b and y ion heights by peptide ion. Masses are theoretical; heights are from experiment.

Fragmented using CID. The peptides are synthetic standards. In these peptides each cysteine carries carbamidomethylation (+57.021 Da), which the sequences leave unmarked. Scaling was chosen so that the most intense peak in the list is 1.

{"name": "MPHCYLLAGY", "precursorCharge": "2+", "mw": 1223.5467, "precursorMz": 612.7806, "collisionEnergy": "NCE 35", "data": [[182.0812, 0.161, "y1"], [229.1005, 0.018, "b2"], [239.1026, 0.488, "y2"], [310.1397, 0.242, "y3"], [345.1303, 0.010, "b5++"], [366.1594, 0.030, "b3"], [423.2238, 0.189, "y4"], [458.2144, 0.045, "b7++"], [493.7330, 0.230, "b8++"], [522.2437, 0.590, "b9++"], [526.1901, 0.087, "b4"], [536.3079, 0.072, "y5"], [547.2604, 0.060, "y9++"], [689.2534, 0.069, "b5"], [699.3712, 0.014, "y6"], [802.3375, 0.286, "b6"], [859.4019, 0.032, "y7"], [915.4216, 0.764, "b7"], [986.4587, 1.000, "b8"], [996.4608, 0.010, "y8"], [1043.4801, 0.302, "b9"], [1093.5135, 0.015, "y9"]]}

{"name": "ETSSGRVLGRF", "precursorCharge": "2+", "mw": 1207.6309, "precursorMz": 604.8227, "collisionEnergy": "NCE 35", "data": [[231.0975, 0.015, "b2"], [296.1843, 0.004, "y5++"], [318.1296, 0.003, "b3"], [322.1874, 0.022, "y2"], [359.1799, 0.004, "b7++"], [374.2348, 0.011, "y6++"], [379.2088, 0.139, "y3"], [402.7456, 0.031, "y7++"], [405.1616, 0.004, "b4"], [444.2327, 0.027, "b9++"], [446.2616, 0.036, "y8++"], [462.1831, 0.010, "b5"], [489.7776, 0.087, "y9++"], [492.2929, 0.190, "y4"], [522.2833, 1.000, "b10++"], [540.3015, 0.949, "y10++"], [591.3613, 0.151, "y5"], [618.2842, 0.039, "b6"], [717.3526, 0.028, "b7"], [747.4624, 0.003, "y6"], [804.4839, 0.004, "y7"], [830.4366, 0.047, "b8"], [887.4581, 0.036, "b9"], [891.5159, 0.005, "y8"], [978.5479, 0.004, "y9"], [1079.5956, 0.006, "y10"]]}

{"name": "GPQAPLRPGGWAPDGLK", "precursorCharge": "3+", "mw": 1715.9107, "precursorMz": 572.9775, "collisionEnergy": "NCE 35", "data": [[260.1969, 0.003, "y2"], [265.1526, 0.009, "y5++"], [283.1401, 0.029, "b3"], [317.2183, 0.025, "y3"], [354.1772, 0.106, "b4"], [360.7112, 0.009, "b7++"], [393.7109, 0.007, "y7++"], [409.2376, 0.005, "b8++"], [422.2216, 0.002, "y8++"], [432.2453, 0.003, "y4"], [450.7323, 0.003, "y9++"], [451.2299, 0.005, "b5"], [466.2591, 0.011, "b10++"], [499.2587, 0.022, "y10++"], [529.2980, 0.025, "y5"], [559.2987, 0.018, "b11++"], [564.3140, 0.064, "b6"], [577.3093, 0.003, "y11++"], [594.8173, 0.007, "b12++"], [600.3351, 0.008, "y6"], [633.8513, 0.010, "y12++"], [643.3436, 0.002, "b13++"], [682.3777, 1.000, "y13++"], [700.8571, 0.013, "b14++"], [717.8962, 0.554, "y14++"], [720.4152, 0.015, "b7"], [729.3679, 0.008, "b15++"], [781.9255, 0.165, "y15++"], [786.4145, 0.021, "y7"], [817.4679, 0.003, "b8"], [830.4519, 0.001, "y16++"], [843.4359, 0.003, "y8"], [874.4894, 0.001, "b9"], [900.4574, 0.002, "y9"], [931.5108, 0.007, "b10"], [997.5101, 0.013, "y10"], [1117.5901, 0.001, "b11"], [1153.6113, 0.001, "y11"], [1188.6272, 0.001, "b12"], [1285.6801, 0.001, "b13"], [1363.7480, 0.001, "y13"], [1400.7069, 0.001, "b14"]]}

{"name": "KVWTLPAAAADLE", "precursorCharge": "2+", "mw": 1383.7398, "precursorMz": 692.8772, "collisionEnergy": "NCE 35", "data": [[228.1707, 0.008, "b2"], [261.1445, 0.061, "y2"], [363.2209, 0.001, "b6++"], [376.1714, 0.039, "y3"], [398.7394, 0.003, "b7++"], [414.2500, 0.033, "b3"], [434.2580, 0.003, "b8++"], [447.2086, 0.072, "y4"], [469.7766, 0.038, "b9++"], [505.2951, 0.029, "b10++"], [515.2977, 0.067, "b4"], [518.2457, 0.094, "y5"], [562.8086, 0.299, "b11++"], [589.2828, 0.066, "y6"], [619.3506, 0.478, "b12++"], [628.3817, 1.000, "b5"], [660.3199, 0.018, "y7"], [725.4344, 0.020, "b6"], [757.3727, 0.987, "y8"], [796.4716, 0.087, "b7"], [867.5087, 0.200, "b8"], [870.4567, 0.083, "y9"], [938.5458, 0.197, "b9"], [971.5044, 0.043, "y10"], [1009.5829, 0.128, "b10"], [1124.6099, 0.217, "b11"], [1157.5837, 0.040, "y11"], [1237.6940, 0.046, "b12"], [1256.6521, 0.001, "y12"]]}

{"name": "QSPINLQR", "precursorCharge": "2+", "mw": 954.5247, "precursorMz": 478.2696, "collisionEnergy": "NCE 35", "data": [[175.1190, 0.111, "y1"], [216.0979, 0.163, "b2"], [303.1775, 0.346, "y2"], [313.1506, 0.017, "b3"], [322.1979, 0.014, "y5++"], [370.7243, 1.000, "y6++"], [414.2403, 0.071, "y7++"], [416.2616, 0.305, "y3"], [426.2347, 0.030, "b4"], [530.3045, 0.454, "y4"], [540.2776, 0.013, "b5"], [643.3886, 0.035, "y5"], [653.3617, 0.065, "b6"], [740.4413, 0.562, "y6"], [781.4203, 0.072, "b7"], [827.4734, 0.105, "y7"]]}

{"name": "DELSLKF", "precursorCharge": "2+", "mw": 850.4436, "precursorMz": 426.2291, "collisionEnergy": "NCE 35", "data": [[166.0863, 0.483, "y1"], [245.0768, 0.792, "b2"], [294.1812, 0.120, "y2"], [304.1943, 0.012, "y5++"], [343.6896, 0.112, "b6++"], [358.1609, 0.253, "b3"], [368.7156, 0.011, "y6++"], [407.2653, 0.130, "y3"], [445.1929, 0.090, "b4"], [494.2973, 0.648, "y4"], [558.2770, 0.239, "b5"], [607.3813, 1.000, "y5"], [686.3719, 0.464, "b6"], [736.4240, 0.003, "y6"]]}

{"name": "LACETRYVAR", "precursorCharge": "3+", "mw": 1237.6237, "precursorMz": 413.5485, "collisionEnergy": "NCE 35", "data": [[173.1159, 0.001, "y3++"], [175.1190, 0.014, "y1"], [185.1284, 0.381, "b2"], [246.1561, 0.030, "y2"], [254.6475, 0.005, "y4++"], [345.1591, 0.108, "b3"], [345.2245, 0.108, "y3"], [366.1789, 0.068, "b6++"], [383.2219, 0.536, "y6++"], [447.7105, 0.013, "b7++"], [447.7432, 0.013, "y7++"], [474.2017, 0.062, "b4"], [497.2448, 0.014, "b8++"], [508.2878, 0.107, "y4"], [532.7633, 0.010, "b9++"], [563.2771, 1.000, "y9++"], [575.2494, 0.006, "b5"], [664.3889, 0.001, "y5"], [731.3505, 0.004, "b6"], [894.4138, 0.003, "b7"], [894.4792, 0.003, "y7"], [993.4822, 0.001, "b8"]]}